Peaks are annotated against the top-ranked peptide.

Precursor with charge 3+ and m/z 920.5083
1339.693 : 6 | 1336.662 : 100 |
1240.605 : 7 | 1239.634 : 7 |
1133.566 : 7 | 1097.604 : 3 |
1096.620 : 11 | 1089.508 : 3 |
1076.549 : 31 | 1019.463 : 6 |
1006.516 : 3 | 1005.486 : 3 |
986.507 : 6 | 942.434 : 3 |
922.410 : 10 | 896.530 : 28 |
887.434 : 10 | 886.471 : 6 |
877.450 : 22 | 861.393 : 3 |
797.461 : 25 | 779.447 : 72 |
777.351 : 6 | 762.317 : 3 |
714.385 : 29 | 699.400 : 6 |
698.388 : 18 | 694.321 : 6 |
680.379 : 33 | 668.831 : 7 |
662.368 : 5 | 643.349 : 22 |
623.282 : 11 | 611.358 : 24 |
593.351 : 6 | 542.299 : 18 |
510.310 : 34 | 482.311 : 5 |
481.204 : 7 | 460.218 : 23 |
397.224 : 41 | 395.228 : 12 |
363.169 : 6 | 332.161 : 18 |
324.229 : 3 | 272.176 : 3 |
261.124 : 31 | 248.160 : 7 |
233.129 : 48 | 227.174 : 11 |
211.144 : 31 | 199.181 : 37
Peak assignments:
m/z 199.181: a(2)
m/z 227.174: b(2)
m/z 248.160: y(2)
m/z 324.229: b(3)
m/z 332.161: internal PYA
m/z 363.169: internal YAQ
m/z 395.228: y(3)
m/z 397.224: internal PIW
m/z 460.218: internal PYAQ
m/z 510.310: internal IPIW
m/z 542.299: y(4)
m/z 611.358: internal PIWIT
m/z 623.282: internal PYAQY
m/z 643.349: y(5)
m/z 668.831: y(11)^2+
m/z 694.321: internal PYAQYA
m/z 698.388: internal PIWITS
m/z 714.385: y(6)
m/z 877.450: y(7)
m/z 1076.549: y(9)
m/z 1336.662: y(11)
ID: LIPIWITSVVSTIPYAQYATFFTK (probable)
Theoretical neutral mass: 2758.4986 Da; Precursor mass error: +1.6 ppm; Share of listed intensity explained: 55%; Cleavages seen: 10 of 23; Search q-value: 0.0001; Observed mass: 2758.503 Da

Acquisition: Sample: Arabidopsis thaliana. Sample details: strain: Col-0; material: roots; treatment: naphthyl acetic acid; dose: 5 µM; time: 3 days after treatment (17 days growth); medium: 0.3x Murashige and Skoog, 1% sucrose, liquid; extract: anti-GFP co-immunoprecipitation of crosslinked microsomes. Digested with trypsin. Instrument used: Q Exactive.